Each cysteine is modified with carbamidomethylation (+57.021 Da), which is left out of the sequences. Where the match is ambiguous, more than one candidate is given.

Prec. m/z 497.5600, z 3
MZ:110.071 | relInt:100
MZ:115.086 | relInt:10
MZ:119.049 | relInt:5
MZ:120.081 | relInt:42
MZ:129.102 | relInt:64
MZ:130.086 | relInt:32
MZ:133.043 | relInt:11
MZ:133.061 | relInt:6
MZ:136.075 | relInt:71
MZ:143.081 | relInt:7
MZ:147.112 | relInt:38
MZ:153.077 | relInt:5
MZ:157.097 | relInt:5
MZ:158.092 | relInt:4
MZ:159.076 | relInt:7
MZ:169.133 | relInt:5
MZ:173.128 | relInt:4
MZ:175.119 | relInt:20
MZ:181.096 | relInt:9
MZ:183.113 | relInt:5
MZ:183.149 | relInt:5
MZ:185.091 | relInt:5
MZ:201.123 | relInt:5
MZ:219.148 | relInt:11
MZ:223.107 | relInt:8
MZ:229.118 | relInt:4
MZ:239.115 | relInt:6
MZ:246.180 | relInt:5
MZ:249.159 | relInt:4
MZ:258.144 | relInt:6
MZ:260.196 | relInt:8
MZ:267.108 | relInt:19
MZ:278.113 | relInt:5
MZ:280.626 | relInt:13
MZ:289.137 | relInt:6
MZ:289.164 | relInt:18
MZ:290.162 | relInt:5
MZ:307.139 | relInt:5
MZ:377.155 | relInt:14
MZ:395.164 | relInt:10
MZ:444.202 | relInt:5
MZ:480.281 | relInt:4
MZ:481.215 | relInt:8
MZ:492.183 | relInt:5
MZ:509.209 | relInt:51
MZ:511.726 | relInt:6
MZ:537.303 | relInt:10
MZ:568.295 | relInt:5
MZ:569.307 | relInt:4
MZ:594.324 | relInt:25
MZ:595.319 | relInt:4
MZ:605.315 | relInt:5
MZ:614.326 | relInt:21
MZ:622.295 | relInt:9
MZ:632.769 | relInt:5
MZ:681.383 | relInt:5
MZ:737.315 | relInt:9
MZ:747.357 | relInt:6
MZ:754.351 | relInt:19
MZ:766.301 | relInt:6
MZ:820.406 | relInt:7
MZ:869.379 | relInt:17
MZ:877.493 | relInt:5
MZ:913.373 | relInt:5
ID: HEQNIDCGGGYLK, very high, 99%
Modified residues: only the fixed ones | Calculated monoisotopic mass: 1489.6620 Da | Intensity explained: 63% | Cleavages seen: 10 of 12 | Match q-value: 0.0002 | Observed mass: 1489.658 Da | Stretches of unproven order: H1-E2, G10-Y11
Labelled peaks:
MZ:110.071 | relInt:100 | annotation:Imm-H
MZ:115.086 | relInt:10 | annotation:unassigned
MZ:119.049 | relInt:5 | annotation:unassigned
MZ:120.081 | relInt:42 | annotation:unassigned
MZ:129.102 | relInt:64 | annotation:y1-H2O
MZ:130.086 | relInt:32 | annotation:y1-NH3
MZ:133.043 | relInt:11 | annotation:Imm-C(cam)
MZ:133.061 | relInt:6 | annotation:unassigned
MZ:136.075 | relInt:71 | annotation:Imm-Y
MZ:143.081 | relInt:7 | annotation:unassigned
MZ:147.112 | relInt:38 | annotation:y1
MZ:153.077 | relInt:5 | annotation:unassigned
MZ:157.097 | relInt:5 | annotation:unassigned
MZ:158.092 | relInt:4 | annotation:unassigned
MZ:159.076 | relInt:7 | annotation:unassigned
MZ:169.133 | relInt:5 | annotation:unassigned
MZ:173.128 | relInt:4 | annotation:unassigned
MZ:175.119 | relInt:20 | annotation:unassigned
MZ:181.096 | relInt:9 | annotation:unassigned
MZ:183.113 | relInt:5 | annotation:unassigned
MZ:183.149 | relInt:5 | annotation:unassigned
MZ:185.091 | relInt:5 | annotation:unassigned
MZ:201.123 | relInt:5 | annotation:internal-ID-CO
MZ:219.148 | relInt:11 | annotation:unassigned
MZ:223.107 | relInt:8 | annotation:unassigned
MZ:229.118 | relInt:4 | annotation:internal-ID
MZ:239.115 | relInt:6 | annotation:a2
MZ:246.180 | relInt:5 | annotation:unassigned
MZ:249.159 | relInt:4 | annotation:unassigned
MZ:258.144 | relInt:6 | annotation:unassigned
MZ:260.196 | relInt:8 | annotation:y2
MZ:267.108 | relInt:19 | annotation:b2
MZ:278.113 | relInt:5 | annotation:internal-GGY
MZ:280.626 | relInt:13 | annotation:unassigned
MZ:289.137 | relInt:6 | annotation:unassigned
MZ:289.164 | relInt:18 | annotation:unassigned
MZ:290.162 | relInt:5 | annotation:unassigned
MZ:307.139 | relInt:5 | annotation:unassigned
MZ:377.155 | relInt:14 | annotation:b3-H2O
MZ:395.164 | relInt:10 | annotation:b3
MZ:444.202 | relInt:5 | annotation:unassigned
MZ:480.281 | relInt:4 | annotation:y4
MZ:481.215 | relInt:8 | annotation:a4
MZ:492.183 | relInt:5 | annotation:b4-NH3
MZ:509.209 | relInt:51 | annotation:b4
MZ:511.726 | relInt:6 | annotation:unassigned
MZ:537.303 | relInt:10 | annotation:y5
MZ:568.295 | relInt:5 | annotation:unassigned
MZ:569.307 | relInt:4 | annotation:unassigned
MZ:594.324 | relInt:25 | annotation:y6
MZ:595.319 | relInt:4 | annotation:unassigned
MZ:605.315 | relInt:5 | annotation:unassigned
MZ:614.326 | relInt:21 | annotation:unassigned
MZ:622.295 | relInt:9 | annotation:b5
MZ:632.769 | relInt:5 | annotation:unassigned
MZ:681.383 | relInt:5 | annotation:unassigned
MZ:737.315 | relInt:9 | annotation:b6
MZ:747.357 | relInt:6 | annotation:unassigned
MZ:754.351 | relInt:19 | annotation:y7
MZ:766.301 | relInt:6 | annotation:unassigned
MZ:820.406 | relInt:7 | annotation:unassigned
MZ:869.379 | relInt:17 | annotation:y8
MZ:877.493 | relInt:5 | annotation:unassigned
MZ:913.373 | relInt:5 | annotation:unassigned

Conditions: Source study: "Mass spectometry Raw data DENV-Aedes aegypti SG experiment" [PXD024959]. Organisms in this study: Aedes aegypti and Dengue virus. Enzymatic digestion was performed using trypsin.